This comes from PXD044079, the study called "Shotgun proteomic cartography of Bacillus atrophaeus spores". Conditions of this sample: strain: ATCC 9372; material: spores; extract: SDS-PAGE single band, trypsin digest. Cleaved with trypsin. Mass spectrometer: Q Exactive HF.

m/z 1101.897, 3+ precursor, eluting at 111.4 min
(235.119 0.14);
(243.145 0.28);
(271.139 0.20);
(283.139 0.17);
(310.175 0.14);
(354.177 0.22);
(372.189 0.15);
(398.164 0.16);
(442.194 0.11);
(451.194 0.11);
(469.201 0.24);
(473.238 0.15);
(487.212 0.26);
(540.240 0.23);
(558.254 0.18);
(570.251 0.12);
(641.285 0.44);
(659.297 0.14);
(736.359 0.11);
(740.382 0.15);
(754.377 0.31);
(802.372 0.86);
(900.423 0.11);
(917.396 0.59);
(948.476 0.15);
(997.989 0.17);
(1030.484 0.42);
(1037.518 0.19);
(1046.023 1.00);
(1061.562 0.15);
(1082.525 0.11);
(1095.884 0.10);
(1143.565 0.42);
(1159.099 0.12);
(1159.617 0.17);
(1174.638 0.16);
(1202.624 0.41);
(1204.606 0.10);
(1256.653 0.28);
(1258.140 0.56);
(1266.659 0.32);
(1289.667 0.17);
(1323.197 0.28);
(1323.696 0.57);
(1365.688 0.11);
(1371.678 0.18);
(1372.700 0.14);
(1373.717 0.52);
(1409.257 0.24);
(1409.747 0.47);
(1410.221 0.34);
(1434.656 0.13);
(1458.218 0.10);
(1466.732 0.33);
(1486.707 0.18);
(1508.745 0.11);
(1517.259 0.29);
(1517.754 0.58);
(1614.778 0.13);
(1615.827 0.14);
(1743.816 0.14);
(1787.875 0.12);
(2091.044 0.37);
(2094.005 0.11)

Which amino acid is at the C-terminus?
K, lysine.

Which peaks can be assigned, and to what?
235.119 -> internal PH; 243.145 -> a4; 271.139 -> b4; 310.175 -> y2; 354.177 -> b5-H2O; 372.189 -> b5; 469.201 -> b6-H2O; 473.238 -> y3; 487.212 -> b6; 540.240 -> b7-H2O; 558.254 -> b7; 641.285 -> b8-H2O; 659.297 -> b8; 754.377 -> b9-H2O; 802.372 -> y7; 917.396 -> y8; 1030.484 -> y9; 1037.518 -> y18-NH3++; 1046.023 -> y18++; 1095.884 -> precursor-H2O+++; 1143.565 -> y10; 1159.099 -> y20++; 1202.624 -> y21++; 1256.653 -> y11; 1258.140 -> y22-NH3++; 1266.659 -> y22++; 1323.197 -> y23++; 1323.696 -> y23++ isotope; 1365.688 -> b27++; 1371.678 -> y12; 1373.717 -> y24++; 1409.257 -> y25++; 1409.747 -> y25++ isotope; 1458.218 -> y26-NH3++; 1466.732 -> y26++; 1486.707 -> y13; 1508.745 -> y27-NH3++; 1517.259 -> y27++; 1517.754 -> y27++ isotope; 1614.778 -> y14; 1743.816 -> y15; 2091.044 -> y18

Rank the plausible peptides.
AGAATDATIQSLLPHLEKDDILIDGGNTYYK
Est. probability: 0.99

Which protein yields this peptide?
6-phosphogluconate dehydrogenase, decarboxylating (BATR1942_10240, A0ABN3ZBJ5), residues 76 to 106.

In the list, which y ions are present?
y2, y3, y7, y8, y9, y10, y11, y12, y13, y14, y15, y18, y20, y21, y22, y23, y24, y25, y26 and y27.

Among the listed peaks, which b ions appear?
b4, b5, b6, b7, b8 and b27.